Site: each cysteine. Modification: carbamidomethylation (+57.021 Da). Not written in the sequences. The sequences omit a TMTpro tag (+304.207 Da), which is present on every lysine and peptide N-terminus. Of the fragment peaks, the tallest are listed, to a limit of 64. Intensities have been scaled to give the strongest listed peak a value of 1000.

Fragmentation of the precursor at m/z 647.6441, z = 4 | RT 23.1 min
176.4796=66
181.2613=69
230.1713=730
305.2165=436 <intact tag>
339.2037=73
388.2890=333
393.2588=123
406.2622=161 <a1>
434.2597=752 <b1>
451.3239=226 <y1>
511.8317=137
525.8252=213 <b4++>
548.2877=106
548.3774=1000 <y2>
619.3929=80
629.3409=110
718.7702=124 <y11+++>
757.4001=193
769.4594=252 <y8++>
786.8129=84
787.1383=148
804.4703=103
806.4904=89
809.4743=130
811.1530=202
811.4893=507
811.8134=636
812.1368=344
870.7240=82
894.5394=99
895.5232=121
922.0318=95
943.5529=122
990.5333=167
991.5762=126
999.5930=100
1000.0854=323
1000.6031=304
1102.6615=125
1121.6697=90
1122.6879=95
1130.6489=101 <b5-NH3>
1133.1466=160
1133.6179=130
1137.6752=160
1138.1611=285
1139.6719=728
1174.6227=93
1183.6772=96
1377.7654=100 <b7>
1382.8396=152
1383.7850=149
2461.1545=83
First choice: EPSKPTETEKPK
Match probability: 0.90
Chemical formula: C91[13C]28H199N19[15N]8O34 | Calculated mass: 2586.5375 Da | Matched intensity: 29% | Bonds covered: 5 of 11 | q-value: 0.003 | Source protein: Neurofilament heavy polypeptide (Nefh, P19246) | Position in protein: 999-1010 | Stretches of unproven order: P2-K4, P5-E7, T8-K10

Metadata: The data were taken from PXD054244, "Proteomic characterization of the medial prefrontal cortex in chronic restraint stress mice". The origin of the sample is Mus musculus. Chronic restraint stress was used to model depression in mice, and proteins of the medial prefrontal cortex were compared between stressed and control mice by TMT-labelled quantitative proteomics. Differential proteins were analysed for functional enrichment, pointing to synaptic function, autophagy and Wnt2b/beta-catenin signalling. Proteins were digested with trypsin. Instrument of acquisition: Orbitrap Fusion Lumos.